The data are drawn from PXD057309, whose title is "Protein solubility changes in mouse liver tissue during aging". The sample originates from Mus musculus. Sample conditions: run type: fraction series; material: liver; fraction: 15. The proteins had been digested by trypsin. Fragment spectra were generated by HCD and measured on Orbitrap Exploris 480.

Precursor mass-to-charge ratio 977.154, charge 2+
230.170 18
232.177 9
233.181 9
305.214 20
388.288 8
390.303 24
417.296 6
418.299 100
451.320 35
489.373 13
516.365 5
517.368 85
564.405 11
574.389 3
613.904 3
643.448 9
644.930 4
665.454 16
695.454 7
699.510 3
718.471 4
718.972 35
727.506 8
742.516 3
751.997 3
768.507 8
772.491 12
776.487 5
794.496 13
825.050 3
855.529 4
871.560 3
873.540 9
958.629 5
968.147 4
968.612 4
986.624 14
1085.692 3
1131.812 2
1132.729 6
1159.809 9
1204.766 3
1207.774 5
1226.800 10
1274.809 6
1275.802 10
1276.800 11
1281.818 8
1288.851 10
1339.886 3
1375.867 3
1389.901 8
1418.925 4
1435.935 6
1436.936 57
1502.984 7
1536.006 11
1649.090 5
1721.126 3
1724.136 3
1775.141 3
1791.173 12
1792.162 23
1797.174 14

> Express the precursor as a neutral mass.
The neutral mass is 1952.293 Da, from (m/z − 1.00728) × 2.

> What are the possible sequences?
{"[TMTpro]-LVPLK[TMTpro]ETIK[TMTpro]": "99%"}

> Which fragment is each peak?
305.214 tag ion
390.303 a1+
418.299 b1+
451.320 y1+
489.373 a2+
517.368 b2+
564.405 y2+
613.904 y5++
643.448 PLK[TMTpro] internal
644.930 b6++
665.454 y3+
695.454 b7++
699.510 a4+
718.972 y7++
727.506 b4+
742.516 VPLK[TMTpro] internal
751.997 b8++
768.507 y8++
772.491 PLK[TMTpro]E internal
776.487 y4-H2O+
794.496 y4+
873.540 PLK[TMTpro]ET internal
968.147 p-H2O++
986.624 PLK[TMTpro]ETI internal
1131.812 a5+
1159.809 b5+
1226.800 y5+
1288.851 b6+
1339.886 y6+
1389.901 b7+
1418.925 y7-H2O+
1436.936 y7+
1502.984 b8+
1536.006 y8+

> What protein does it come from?
ATP synthase F(1) complex catalytic subunit beta, mitochondrial (Atp5f1b, P56480), residues 481 to 489.

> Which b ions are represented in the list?
b1, b2, b4, b5, b6, b7 and b8.

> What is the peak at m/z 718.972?
The peak at m/z 718.972 is the ion y7++, which here means the last 7 residues (PLKETIK), charge 2+.

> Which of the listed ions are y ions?
y1, y2, y3, y4, y5, y6, y7 and y8.